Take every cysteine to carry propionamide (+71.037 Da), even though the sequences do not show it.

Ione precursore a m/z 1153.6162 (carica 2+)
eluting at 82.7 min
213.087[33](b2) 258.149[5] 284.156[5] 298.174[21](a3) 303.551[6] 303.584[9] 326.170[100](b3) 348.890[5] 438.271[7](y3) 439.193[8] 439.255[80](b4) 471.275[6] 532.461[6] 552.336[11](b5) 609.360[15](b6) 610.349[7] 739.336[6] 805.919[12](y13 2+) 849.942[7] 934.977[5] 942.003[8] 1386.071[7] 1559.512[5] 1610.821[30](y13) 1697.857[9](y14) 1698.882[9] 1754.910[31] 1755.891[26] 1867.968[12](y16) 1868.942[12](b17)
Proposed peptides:
  [Formyl]-SPIILGSPEDVTEFLEIYKK 0.40
  something unlisted 0.60

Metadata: The sample derives from Bos taurus. The sample: strain: German Holstein; material: kidney cortex and medulla; medium: total mixed ration, 15% crude protein. Digestion protease: trypsin. Source instrument: Q Exactive HF.